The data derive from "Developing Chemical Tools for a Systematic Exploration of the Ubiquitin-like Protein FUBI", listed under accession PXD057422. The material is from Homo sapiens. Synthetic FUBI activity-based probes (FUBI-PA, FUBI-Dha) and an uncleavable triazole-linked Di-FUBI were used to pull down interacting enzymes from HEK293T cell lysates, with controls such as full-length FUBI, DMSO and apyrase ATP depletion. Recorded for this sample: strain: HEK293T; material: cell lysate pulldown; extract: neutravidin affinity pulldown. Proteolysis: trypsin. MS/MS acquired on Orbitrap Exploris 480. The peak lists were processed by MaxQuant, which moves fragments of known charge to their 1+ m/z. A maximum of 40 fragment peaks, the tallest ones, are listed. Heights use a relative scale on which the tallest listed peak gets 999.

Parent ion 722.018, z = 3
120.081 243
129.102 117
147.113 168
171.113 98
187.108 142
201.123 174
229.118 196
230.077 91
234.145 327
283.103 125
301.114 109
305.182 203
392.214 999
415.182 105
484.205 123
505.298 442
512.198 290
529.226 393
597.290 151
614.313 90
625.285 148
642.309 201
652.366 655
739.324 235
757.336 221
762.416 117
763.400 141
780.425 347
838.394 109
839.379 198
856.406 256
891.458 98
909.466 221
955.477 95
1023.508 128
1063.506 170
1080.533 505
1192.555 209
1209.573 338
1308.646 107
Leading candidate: LGEDNIN(+0.98)VVEGNEQFISASK
Chance of being right: 98%
Molecular formula: C92H146N24O36
Theoretical neutral mass: 2163.0332 Da
Bonds covered: 17 of 19
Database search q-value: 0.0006
Protein: Serine protease 1 (PRSS1, P00760)
Species: Bos taurus
Observed mass: 2163.032 Da
Identified fragments: y1 = 147.113, y2 = 234.145, y3 = 305.182, y4 = 392.214, y5 = 505.298, y6 = 652.366, y7 = 780.425, y8 = 909.466, y9 = 1023.508, y10 = 1080.533, y11 = 1209.573, y12 = 1308.646, b2 = 171.113, b4 = 415.182, b5 = 529.226, b6 = 642.309, b7 = 757.336, b8 = 856.406, b9 = 955.477, y1-H2O = 129.102, y7-H2O = 762.416, y7-NH3 = 763.400, y8-H2O = 891.458, y10-NH3 = 1063.506, y11-NH3 = 1192.555, b5-NH3 = 512.198, b6-NH3 = 625.285, b7-H2O = 739.324, b8-H2O = 838.394, b8-NH3 = 839.379, a6 = 614.313, IS internal = 201.123, IN(+0.98) internal = 229.118, DN internal = 230.077, EGN-H2O internal = 283.103, EGN internal = 301.114, imm F = 120.081